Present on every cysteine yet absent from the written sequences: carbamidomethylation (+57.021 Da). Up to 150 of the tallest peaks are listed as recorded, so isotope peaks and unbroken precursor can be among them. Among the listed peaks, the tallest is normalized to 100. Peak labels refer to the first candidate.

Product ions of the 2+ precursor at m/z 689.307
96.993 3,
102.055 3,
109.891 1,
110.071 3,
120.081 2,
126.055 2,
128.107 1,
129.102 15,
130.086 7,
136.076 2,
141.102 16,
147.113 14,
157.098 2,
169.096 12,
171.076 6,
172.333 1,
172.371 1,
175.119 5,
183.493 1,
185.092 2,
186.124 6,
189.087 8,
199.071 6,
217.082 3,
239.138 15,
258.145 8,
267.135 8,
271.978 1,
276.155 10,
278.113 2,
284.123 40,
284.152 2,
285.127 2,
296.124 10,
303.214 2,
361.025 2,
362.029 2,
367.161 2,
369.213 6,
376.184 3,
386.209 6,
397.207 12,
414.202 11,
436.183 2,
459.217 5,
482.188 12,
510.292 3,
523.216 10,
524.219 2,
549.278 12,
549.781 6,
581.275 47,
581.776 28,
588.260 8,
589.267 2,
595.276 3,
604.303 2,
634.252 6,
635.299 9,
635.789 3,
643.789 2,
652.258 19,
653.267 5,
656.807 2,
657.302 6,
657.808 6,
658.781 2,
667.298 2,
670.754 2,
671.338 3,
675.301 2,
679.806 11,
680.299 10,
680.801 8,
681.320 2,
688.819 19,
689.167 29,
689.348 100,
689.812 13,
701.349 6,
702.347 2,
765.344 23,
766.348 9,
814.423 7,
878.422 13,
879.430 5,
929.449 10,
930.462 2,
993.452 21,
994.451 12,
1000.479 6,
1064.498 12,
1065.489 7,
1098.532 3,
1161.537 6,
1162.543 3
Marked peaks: {"102.055": "a1", "129.102": "y1-18", "130.086": "y1-17", "141.102": "int(PA-28)", "147.113": "y1", "157.098": "int(SP-28)", "169.096": "int(PA)", "185.092": "int(SP)", "189.087": "a2", "199.071": "b2-18", "217.082": "b2", "284.123": "int(PAD)", "285.127": "int(PAD) isotope", "296.124": "b3-18", "367.161": "b4-18", "376.184": "y3", "397.207": "int(PADL)", "459.217": "y4-64", "482.188": "b5-18", "510.292": "int(PADLL)", "523.216": "y4", "524.219": "y4 isotope", "549.278": "y10-64^2+", "549.781": "y10-64^2+ isotope", "581.275": "y10^2+", "581.776": "y10^2+ isotope", "588.260": "y5-64", "589.267": "y5-64 isotope", "595.276": "b6-18", "634.252": "y5-18", "652.258": "y5", "680.299": "parent-18^2+", "680.801": "parent-18^2+ isotope", "701.349": "y6-64", "702.347": "y6-64 isotope", "765.344": "y6", "766.348": "y6 isotope", "814.423": "y7-64", "878.422": "y7", "879.430": "y7 isotope", "929.449": "y8-64", "993.452": "y8", "994.451": "y8 isotope", "1064.498": "y9", "1161.537": "y10", "1162.543": "y10 isotope"}
Top candidate: ESPADLLEM[Oxidation]NDK (confidence 90%)
Modified residues: oxidation on M9 | Molecular formula: C56H92N14O24S | Theoretical neutral mass: 1376.6130 Da | Cleavages seen: 9 of 11 | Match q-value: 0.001 | Organism: Mus musculus | Stretches of unproven order: E1-S2, N10-D11

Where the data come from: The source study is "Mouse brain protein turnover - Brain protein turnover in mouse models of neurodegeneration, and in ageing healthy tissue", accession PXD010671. Organism: Mus musculus. Recorded for this sample: medium: heavy lysine (13C6-lysine) diet. Proteins were subjected to digestion with trypsin. Spectra were recorded on Q Exactive using HCD fragmentation.